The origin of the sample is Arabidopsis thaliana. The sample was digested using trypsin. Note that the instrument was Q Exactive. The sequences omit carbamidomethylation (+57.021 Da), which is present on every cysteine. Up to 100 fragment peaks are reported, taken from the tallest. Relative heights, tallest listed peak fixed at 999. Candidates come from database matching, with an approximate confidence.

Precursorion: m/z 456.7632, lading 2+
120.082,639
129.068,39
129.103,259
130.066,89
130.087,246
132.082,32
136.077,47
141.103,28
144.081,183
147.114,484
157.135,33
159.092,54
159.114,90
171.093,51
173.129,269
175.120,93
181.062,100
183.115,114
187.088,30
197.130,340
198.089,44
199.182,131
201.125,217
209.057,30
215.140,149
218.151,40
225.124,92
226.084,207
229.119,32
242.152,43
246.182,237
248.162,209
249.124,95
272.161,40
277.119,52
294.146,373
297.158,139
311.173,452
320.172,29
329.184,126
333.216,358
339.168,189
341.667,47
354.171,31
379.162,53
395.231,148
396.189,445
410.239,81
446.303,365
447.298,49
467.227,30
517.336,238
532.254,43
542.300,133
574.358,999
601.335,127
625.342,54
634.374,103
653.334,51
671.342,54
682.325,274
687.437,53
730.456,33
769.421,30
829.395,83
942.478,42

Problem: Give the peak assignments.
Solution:
ion	m/z
y1 +K	147.11
y2 +V	246.18
y3 +S	333.22
y4 +L	446.30
y5 +A	517.34
y6 +G	574.36
y7 +I	687.44
b2 +(pyro)-QN	226.08
b3 +I	339.17
b4 +G	396.19
b5 +A	467.23
y1-H2O	129.10
y1-NH3	130.09
y4-NH3++	215.14
b2-NH3	209.06
b4-NH3	379.16
a2	198.09
a3	311.17
internal GA	129.07
internal LS-CO	173.13
internal LS-H2O	183.12
internal LS	201.13
internal IGA	242.15
internal ALS	272.16
internal GALS	329.18

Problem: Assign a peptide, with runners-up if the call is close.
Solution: (pyro)-QNIGALSVK, 0.99

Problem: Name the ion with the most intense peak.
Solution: mz=574.358; ion=y6; description=the last 6 residues (GALSVK), charge 1+

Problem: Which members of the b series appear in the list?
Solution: b2, b3, b4 and b5.

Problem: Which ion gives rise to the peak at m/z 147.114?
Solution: Identity of m/z 147.114: y1 - the last residue (K), charge 1+.

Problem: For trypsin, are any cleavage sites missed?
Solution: None.